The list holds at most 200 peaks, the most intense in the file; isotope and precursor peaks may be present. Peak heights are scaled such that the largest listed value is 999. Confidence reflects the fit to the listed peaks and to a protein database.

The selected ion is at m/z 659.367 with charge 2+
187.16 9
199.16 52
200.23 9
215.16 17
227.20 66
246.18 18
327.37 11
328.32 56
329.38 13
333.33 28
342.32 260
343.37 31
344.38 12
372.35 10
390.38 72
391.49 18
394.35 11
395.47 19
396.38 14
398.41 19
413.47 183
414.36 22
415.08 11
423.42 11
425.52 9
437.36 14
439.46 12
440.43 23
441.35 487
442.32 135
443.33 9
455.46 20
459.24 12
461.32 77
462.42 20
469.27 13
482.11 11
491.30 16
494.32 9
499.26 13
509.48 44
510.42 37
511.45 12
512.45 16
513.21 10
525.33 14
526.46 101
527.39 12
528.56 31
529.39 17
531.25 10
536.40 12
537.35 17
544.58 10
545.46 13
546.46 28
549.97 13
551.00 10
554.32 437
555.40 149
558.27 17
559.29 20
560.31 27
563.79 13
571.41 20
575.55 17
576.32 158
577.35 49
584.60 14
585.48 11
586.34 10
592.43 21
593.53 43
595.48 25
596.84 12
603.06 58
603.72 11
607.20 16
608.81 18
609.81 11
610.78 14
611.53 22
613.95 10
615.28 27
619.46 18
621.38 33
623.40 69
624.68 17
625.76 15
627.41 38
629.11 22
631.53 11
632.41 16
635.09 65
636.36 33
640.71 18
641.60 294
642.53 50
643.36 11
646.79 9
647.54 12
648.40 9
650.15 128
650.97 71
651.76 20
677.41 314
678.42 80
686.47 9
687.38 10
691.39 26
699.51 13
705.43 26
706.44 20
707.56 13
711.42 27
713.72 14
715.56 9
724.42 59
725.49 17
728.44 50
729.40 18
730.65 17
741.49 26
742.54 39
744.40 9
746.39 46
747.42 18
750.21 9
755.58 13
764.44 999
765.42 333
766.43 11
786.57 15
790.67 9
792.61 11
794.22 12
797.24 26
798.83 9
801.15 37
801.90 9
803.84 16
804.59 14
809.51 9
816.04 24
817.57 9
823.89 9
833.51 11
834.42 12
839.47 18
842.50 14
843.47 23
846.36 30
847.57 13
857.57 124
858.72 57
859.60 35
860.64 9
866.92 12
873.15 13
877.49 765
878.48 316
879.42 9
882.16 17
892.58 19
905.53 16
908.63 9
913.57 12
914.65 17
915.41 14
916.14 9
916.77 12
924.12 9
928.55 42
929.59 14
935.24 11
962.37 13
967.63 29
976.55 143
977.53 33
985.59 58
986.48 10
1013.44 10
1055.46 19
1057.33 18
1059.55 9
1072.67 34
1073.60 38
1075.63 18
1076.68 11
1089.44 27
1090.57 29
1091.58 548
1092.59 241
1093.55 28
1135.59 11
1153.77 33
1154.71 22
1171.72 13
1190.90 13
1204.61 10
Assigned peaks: 333.33 -> y3 +SVK, 390.38 -> y4 +G, 461.32 -> y5 +A, 576.32 -> y6 +D, 677.41 -> y7 +T, 764.44 -> y8 +S, 877.49 -> y9 +I, 976.55 -> y10 +V, 1091.58 -> y11 +D, 227.20 -> b2 +IL, 342.32 -> b3 +D, 441.35 -> b4 +V, 554.32 -> b5 +I, 641.60 -> b6 +S, 742.54 -> b7 +T, 857.57 -> b8 +D, 928.55 -> b9 +A, 985.59 -> b10 +G, 1072.67 -> b11 +S, 559.29 -> y6-NH3, 746.39 -> y8-H2O, 1073.60 -> y11-H2O, 623.40 -> b6-H2O, 724.42 -> b7-H2O, 967.63 -> b10-H2O, 199.16 -> a2, 413.47 -> a4, 526.46 -> a5, 650.15 -> prec-H2O^2+, 391.49 -> y4 13C, 442.32 -> b4 13C, 462.42 -> y5 13C, 555.40 -> b5 13C, 577.35 -> y6 13C, 642.53 -> b6 13C, 678.42 -> y7 13C, 725.49 -> b7-H2O 13C, 747.42 -> y8-H2O 13C, 765.42 -> y8 13C, 858.72 -> b8 13C, 878.48 -> y9 13C, 929.59 -> b9 13C, 977.53 -> y10 13C, 986.48 -> b10 13C, 1092.59 -> y11 13C
Possible peptides:
- ILDVISTDAGSVK (0.99)
Matched intensity: 72%; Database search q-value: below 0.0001; Neutral mass: 1316.719 Da; Order taken from the database: V12-K13

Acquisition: The study covers Bathymodiolus thermophilus and Bathymodiolus azoricus. Sample details: material: gill tissue. Protein cleavage by trypsin. Low-resolution MS/MS; allow 0.5 m/z on fragment masses.